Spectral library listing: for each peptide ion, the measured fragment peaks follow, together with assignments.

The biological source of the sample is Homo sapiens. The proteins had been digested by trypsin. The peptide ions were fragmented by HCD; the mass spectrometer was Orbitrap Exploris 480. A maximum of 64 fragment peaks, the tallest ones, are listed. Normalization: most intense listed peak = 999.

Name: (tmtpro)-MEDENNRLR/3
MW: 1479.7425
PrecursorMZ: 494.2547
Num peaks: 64
110.071 377
112.087 211 imm. R-NH3
113.071 90
115.052 72
115.087 142
116.071 158
118.062 60
119.065 71
120.069 87
136.062 69
136.076 113
145.076 62
147.089 56
150.099 79
157.109 92 y1-H2O
158.093 139 y1-NH3
175.119 999 y1
185.165 94
200.118 58
207.643 196
217.082 59
221.641 96
230.170 201
233.181 58
269.125 58
274.188 68
279.935 160
288.203 78 y2
304.162 87
305.215 304 cleaved tag
336.699 72 y5^2
345.873 64
348.257 84
388.289 88
400.230 56
401.220 139 y6^2
414.279 101
436.254 190 b1
442.272 90
451.320 230
532.302 70
538.351 250
541.321 67 y4-NH3
565.297 91 b2
589.324 100
621.322 97
645.327 56
653.333 57
655.365 104 y5-NH3
660.806 55
661.312 88
663.317 68
680.325 122 b3
784.407 75 y6-NH3
828.386 90
831.393 55
832.399 76
899.435 107 y7-NH3
985.469 75
1011.459 65
1028.474 168 y8-NH3
1158.623 79
1159.517 62
1170.661 66
How sure: 99%

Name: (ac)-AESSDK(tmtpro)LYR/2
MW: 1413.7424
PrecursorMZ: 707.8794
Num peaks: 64
110.071 209
112.087 169 imm. R-NH3
113.071 49
114.055 163 b1
115.087 86
116.071 86
120.081 114
136.076 372 imm. Y
157.109 54 y1-H2O
158.092 160 y1-NH3
173.150 42
175.119 999 y1
206.092 70
226.666 62
230.170 221
232.177 48
233.180 149
243.098 144 b2
305.215 345 cleaved tag
312.119 52 b3-H2O
321.156 98 y2-NH3
323.226 88
330.129 65 b3
338.182 105 y2
342.083 57
388.288 269
399.151 55 b4-H2O
405.315 43
442.288 299 y4^2
451.267 88 y3
451.320 166
546.393 48
548.337 44
617.240 41
654.407 56
711.425 67
722.432 130
723.433 225
725.443 108
726.443 171
728.452 273
752.422 41
755.444 50
919.453 44
964.490 99 b6
994.497 42
1011.523 47
1167.575 44
1172.664 51 y7
1183.580 44
1185.588 100
1224.599 49
1236.588 144
1237.592 198
1239.605 98
1240.603 157
1242.608 233
1253.616 410
1254.614 618
1257.625 433
1259.631 678
1285.620 41
1286.618 46
1289.641 50
How sure: 99%